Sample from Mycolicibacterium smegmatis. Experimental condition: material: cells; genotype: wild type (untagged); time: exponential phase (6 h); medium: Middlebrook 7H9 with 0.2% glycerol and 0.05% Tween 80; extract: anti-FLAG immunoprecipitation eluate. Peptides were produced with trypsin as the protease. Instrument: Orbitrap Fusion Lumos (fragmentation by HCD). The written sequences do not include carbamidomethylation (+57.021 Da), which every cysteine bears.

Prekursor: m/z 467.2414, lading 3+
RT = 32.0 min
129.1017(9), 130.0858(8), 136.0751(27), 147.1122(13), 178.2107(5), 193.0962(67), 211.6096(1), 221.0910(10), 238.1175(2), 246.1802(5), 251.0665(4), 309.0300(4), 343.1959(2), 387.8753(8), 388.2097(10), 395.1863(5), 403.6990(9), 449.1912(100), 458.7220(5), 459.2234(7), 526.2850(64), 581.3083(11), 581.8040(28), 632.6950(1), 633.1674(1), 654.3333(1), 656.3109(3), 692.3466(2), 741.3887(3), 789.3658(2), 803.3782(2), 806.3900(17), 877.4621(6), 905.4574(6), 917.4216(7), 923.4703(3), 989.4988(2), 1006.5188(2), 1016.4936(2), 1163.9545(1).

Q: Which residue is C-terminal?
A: K (lysine).

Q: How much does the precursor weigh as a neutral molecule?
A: 1398.702 Da = 3 × (m/z − 1.00728).

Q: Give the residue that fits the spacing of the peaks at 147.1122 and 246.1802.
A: The gap comes to 99.0680. The residue that fits is valine (V), residue mass 99.0684.

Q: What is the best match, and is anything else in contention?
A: GYQPGRFSFNVK
Confidence in the match: secure, 99%

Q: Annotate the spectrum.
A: 129.1017 -> y1-H2O+, 130.0858 -> y1-NH3+, 136.0751 -> imm(Y), 147.1122 -> y1+, 193.0962 -> a2+, 221.0910 -> b2+, 246.1802 -> y2+, 343.1959 -> y3-NH3+, 395.1863 -> b7-NH3++, 403.6990 -> b7++, 526.2850 -> y9++, 581.3083 -> y10-H2O++, 581.8040 -> y10-NH3++, 692.3466 -> int. PGRFSF, 741.3887 -> y6+, 789.3658 -> b7-NH3+, 806.3900 -> b7+

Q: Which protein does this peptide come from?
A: UvrABC system protein A (uvrA, A0QYW4), residues 735 to 746.